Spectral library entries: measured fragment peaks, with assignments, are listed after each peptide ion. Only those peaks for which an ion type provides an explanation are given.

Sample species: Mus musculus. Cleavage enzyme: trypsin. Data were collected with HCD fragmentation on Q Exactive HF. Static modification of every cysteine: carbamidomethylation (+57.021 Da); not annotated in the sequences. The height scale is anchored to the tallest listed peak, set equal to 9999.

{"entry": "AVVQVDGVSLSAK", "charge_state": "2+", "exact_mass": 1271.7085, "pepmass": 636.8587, "ions": [
  {"mz": 129.102, "intensity": 9999, "label": "y1-H2O"},
  {"mz": 130.086, "intensity": 3359, "label": "y1-NH3"},
  {"mz": 143.118, "intensity": 6674, "label": "a2"},
  {"mz": 147.112, "intensity": 4697, "label": "y1"},
  {"mz": 171.112, "intensity": 6938, "label": "b2"},
  {"mz": 201.122, "intensity": 931, "label": "y2-NH3"},
  {"mz": 305.181, "intensity": 2140, "label": "y3"},
  {"mz": 505.294, "intensity": 2093, "label": "y5"},
  {"mz": 661.378, "intensity": 2004, "label": "y7"},
  {"mz": 776.411, "intensity": 4062, "label": "y8"},
  {"mz": 875.478, "intensity": 4023, "label": "y9"},
  {"mz": 986.509, "intensity": 1745, "label": "y10-NH3"},
  {"mz": 1003.531, "intensity": 2220, "label": "y10"}
]}
ID confidence: very strong, 99%

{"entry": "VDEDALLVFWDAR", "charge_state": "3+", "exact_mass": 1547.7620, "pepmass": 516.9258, "ions": [
  {"mz": 120.081, "intensity": 8794, "label": "imm. F"},
  {"mz": 158.092, "intensity": 1396, "label": "y1-NH3"},
  {"mz": 175.118, "intensity": 7776, "label": "y1"},
  {"mz": 185.163, "intensity": 650, "label": "LV-CO internal"},
  {"mz": 187.107, "intensity": 725, "label": "a2"},
  {"mz": 213.158, "intensity": 637, "label": "LV internal"},
  {"mz": 217.082, "intensity": 599, "label": "DE-CO internal"},
  {"mz": 245.076, "intensity": 1051, "label": "DE internal"},
  {"mz": 246.155, "intensity": 9999, "label": "y2"},
  {"mz": 300.154, "intensity": 1217, "label": "DAL internal"},
  {"mz": 360.099, "intensity": 1980, "label": "DED internal"},
  {"mz": 361.180, "intensity": 1061, "label": "y3"},
  {"mz": 431.138, "intensity": 2500, "label": "DEDA internal"},
  {"mz": 530.210, "intensity": 777, "label": "b5"},
  {"mz": 547.260, "intensity": 3997, "label": "y4"},
  {"mz": 643.286, "intensity": 956, "label": "b6"},
  {"mz": 694.327, "intensity": 4784, "label": "y5"},
  {"mz": 793.395, "intensity": 2844, "label": "y6"}
]}
ID confidence: very strong, 99%

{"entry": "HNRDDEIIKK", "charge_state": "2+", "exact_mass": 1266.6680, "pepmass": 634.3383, "ions": [
  {"mz": 129.102, "intensity": 9999, "label": "y1-H2O"},
  {"mz": 130.086, "intensity": 1457, "label": "y1-NH3"},
  {"mz": 147.112, "intensity": 2264, "label": "y1"},
  {"mz": 242.186, "intensity": 729, "label": "IK internal"},
  {"mz": 257.197, "intensity": 597, "label": "y2-H2O"},
  {"mz": 258.181, "intensity": 162, "label": "y2-NH3"},
  {"mz": 275.207, "intensity": 2175, "label": "y2"},
  {"mz": 319.637, "intensity": 267, "label": "b5 2+"},
  {"mz": 384.155, "intensity": 1588, "label": "b6 2+"},
  {"mz": 388.292, "intensity": 261, "label": "y3"},
  {"mz": 408.208, "intensity": 161, "label": "b3"},
  {"mz": 440.698, "intensity": 1623, "label": "b7 2+"},
  {"mz": 497.239, "intensity": 452, "label": "b8 2+"},
  {"mz": 523.241, "intensity": 213, "label": "b4"},
  {"mz": 561.285, "intensity": 486, "label": "b9 2+"},
  {"mz": 625.335, "intensity": 510, "label": "prec-H2O 2+"},
  {"mz": 625.827, "intensity": 243, "label": "prec-NH3 2+"},
  {"mz": 638.265, "intensity": 1385, "label": "b5"},
  {"mz": 767.304, "intensity": 2907, "label": "b6"},
  {"mz": 852.392, "intensity": 897, "label": "a7"},
  {"mz": 863.363, "intensity": 177, "label": "b7-NH3"},
  {"mz": 880.390, "intensity": 3540, "label": "b7"},
  {"mz": 965.478, "intensity": 2231, "label": "a8"},
  {"mz": 993.472, "intensity": 3088, "label": "b8"},
  {"mz": 1121.567, "intensity": 682, "label": "b9"}
]}
ID confidence: very strong, 99%

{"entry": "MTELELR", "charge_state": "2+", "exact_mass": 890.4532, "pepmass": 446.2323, "ions": [
  {"mz": 158.092, "intensity": 2477, "label": "y1-NH3"},
  {"mz": 175.119, "intensity": 9999, "label": "y1"},
  {"mz": 205.100, "intensity": 3687, "label": "a2"},
  {"mz": 215.084, "intensity": 1564, "label": "b2-H2O"},
  {"mz": 271.176, "intensity": 1527, "label": "y2-NH3"},
  {"mz": 288.202, "intensity": 9119, "label": "y2"},
  {"mz": 417.245, "intensity": 4242, "label": "y3"},
  {"mz": 530.332, "intensity": 5083, "label": "y4"},
  {"mz": 659.371, "intensity": 8245, "label": "y5"},
  {"mz": 760.418, "intensity": 9452, "label": "y6"}
]}
ID confidence: very strong, 99%